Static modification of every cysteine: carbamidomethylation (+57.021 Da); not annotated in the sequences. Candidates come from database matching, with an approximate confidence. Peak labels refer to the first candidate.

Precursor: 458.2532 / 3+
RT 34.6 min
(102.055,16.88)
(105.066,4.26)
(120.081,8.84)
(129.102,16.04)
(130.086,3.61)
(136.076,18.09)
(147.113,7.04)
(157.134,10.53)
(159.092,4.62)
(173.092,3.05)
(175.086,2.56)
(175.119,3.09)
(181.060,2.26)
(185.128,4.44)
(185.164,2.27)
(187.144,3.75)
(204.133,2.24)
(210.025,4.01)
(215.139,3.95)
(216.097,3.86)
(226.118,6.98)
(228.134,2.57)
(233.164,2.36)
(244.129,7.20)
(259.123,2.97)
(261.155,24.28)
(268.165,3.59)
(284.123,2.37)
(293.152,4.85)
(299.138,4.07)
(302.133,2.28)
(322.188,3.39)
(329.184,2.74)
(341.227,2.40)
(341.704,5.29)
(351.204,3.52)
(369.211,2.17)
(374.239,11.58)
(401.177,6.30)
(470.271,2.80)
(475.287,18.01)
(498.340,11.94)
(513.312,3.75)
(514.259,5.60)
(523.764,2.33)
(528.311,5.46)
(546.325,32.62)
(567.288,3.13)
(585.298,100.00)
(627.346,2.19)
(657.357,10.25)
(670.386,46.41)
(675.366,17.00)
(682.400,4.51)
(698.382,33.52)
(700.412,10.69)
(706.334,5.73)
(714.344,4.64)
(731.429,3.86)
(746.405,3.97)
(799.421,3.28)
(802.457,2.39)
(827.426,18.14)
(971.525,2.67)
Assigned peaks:
147.11 y1 +K
261.16 y2 +N
374.24 y3 +L
475.29 y4 +T
546.33 y5 +A
675.37 y6 +E
185.13 b2 +AL
341.23 b3 +R
470.27 b4 +E
585.30 b5 +D
293.15 b5(2+)
698.38 b6 +I
827.43 b7 +E
129.10 y1-H2O
130.09 y1-NH3
244.13 y2-NH3
528.31 y5-H2O
657.36 y6-H2O
329.18 y6-H2O(2+)
567.29 b5-H2O
157.13 a2
670.39 a6
173.09 int. AT
187.14 int. TL-CO
215.14 int. TL
228.13 int. LN
284.12 int. EAT-H2O
302.13 int. EAT
401.18 int. RED
514.26 int. LRED
102.06 immonium E
Best hit: ALREDIEATLNK [99%]
Modifications: none; Monoisotopic mass: 1371.7358 Da; Mass error: +1.4 ppm; Backbone bonds with an ion: 10 of 11; Protein: Uncharacterized protein (SMACR_01306, A0A8S8ZXV2); Location: 979-990; Organism: Sordaria macrospora; Observed mass: 1371.738 Da; Order taken from the database: A1-L2

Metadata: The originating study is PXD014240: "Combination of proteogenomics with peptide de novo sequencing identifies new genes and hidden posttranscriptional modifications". Sample source (organism): Sordaria macrospora. Sample conditions: strain: R19027 (wild type); genotype: wild type; genome: PRJNA391581; material: mycelium; time: 7 days; medium: BMM liquid medium; method: trypsin digestion, pH 8. The sample was digested using trypsin.